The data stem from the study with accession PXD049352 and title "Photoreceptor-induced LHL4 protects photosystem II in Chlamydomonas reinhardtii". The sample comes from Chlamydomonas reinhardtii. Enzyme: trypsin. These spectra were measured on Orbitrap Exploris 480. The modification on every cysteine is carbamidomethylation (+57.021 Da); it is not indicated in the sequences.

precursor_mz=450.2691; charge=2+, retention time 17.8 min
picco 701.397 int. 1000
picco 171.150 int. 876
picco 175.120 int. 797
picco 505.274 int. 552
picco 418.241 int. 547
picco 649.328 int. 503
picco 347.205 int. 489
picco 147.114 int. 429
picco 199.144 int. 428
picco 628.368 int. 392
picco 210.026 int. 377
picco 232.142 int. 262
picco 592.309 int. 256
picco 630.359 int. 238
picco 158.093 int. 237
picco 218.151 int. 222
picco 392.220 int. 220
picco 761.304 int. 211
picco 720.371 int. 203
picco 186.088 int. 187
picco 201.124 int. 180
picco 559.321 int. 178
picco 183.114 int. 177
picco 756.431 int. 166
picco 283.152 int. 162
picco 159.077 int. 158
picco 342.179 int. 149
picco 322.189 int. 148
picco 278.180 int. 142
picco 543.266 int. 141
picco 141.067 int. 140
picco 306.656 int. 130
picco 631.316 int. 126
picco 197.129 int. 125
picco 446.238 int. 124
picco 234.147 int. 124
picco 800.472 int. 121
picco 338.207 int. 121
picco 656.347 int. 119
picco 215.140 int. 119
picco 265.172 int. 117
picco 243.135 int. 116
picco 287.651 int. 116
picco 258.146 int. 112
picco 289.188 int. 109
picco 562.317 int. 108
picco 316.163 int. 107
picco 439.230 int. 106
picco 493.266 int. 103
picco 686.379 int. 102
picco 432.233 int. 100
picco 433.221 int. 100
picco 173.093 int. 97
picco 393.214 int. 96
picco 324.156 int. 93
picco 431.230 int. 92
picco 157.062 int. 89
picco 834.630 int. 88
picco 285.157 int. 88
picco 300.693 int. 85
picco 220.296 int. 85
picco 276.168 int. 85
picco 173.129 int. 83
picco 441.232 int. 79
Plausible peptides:
1. VVAAQAAAAK (confident)
Modifications: none; Backbone bonds with an ion: 7 of 9; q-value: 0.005; Protein: Uncharacterized protein (CHLRE_05g230850v5, A0A2K3DRY6); Protein positions: 368-377; Species: Chlamydomonas reinhardtii; Precursor neutral mass: 898.524 Da; Residues whose order the peaks leave open: Q5-A7
Peak annotations: y1 (147.114), y2 (218.151), y3 (289.188), y6 (559.321), y7 (630.359), y8 (701.397), y9 (800.472), b2 (199.144), y2-NH3 (201.124), y9-NH3²⁺ (392.220), a2 (171.150), int(AAAA) (285.157), int(AAQA) (342.179)